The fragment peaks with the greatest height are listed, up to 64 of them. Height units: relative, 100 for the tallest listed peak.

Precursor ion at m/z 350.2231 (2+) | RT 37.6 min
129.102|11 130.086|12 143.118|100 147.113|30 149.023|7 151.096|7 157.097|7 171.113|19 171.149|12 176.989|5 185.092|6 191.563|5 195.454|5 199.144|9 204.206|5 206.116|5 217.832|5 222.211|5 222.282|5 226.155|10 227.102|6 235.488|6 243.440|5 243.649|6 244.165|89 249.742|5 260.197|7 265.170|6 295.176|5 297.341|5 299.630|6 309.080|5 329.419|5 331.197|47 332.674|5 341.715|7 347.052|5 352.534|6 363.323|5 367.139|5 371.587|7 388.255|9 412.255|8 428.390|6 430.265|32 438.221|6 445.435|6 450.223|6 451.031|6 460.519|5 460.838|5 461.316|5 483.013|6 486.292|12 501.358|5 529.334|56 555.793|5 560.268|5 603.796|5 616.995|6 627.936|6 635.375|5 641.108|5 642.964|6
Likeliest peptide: GLVVSPK
Chance of being right: 0.98
Runners-up: n/a
Mods: none | Molecular formula: C32H58N8O9 | Error: -1.5 ppm | Explained intensity: 62% | Bond coverage: 5 of 6 | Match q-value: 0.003 | Organism: Chlamydomonas reinhardtii | Observed mass: 698.432 Da
Marked peaks: 147.113: y1 | 244.165: y2 | 331.197: y3 | 430.265: y4 | 529.334: y5 | 265.170: y5²⁺ | 171.113: b2 | 129.102: y1-H2O | 130.086: y1-NH3 | 226.155: y2-H2O | 412.255: y4-H2O | 143.118: a2 | 157.097: internal-SP-CO | 171.149: internal-VV-CO | 185.092: internal-SP | 199.144: internal-VV

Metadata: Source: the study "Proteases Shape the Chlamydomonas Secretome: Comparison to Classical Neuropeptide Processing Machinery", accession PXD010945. The sample material stems from Chlamydomonas reinhardtii. Experimental condition: material: soluble secretome of mating gametes; extract: SDS-PAGE gel slice, tryptic digest. Proteolysis: trypsin. The data come from Orbitrap Fusion.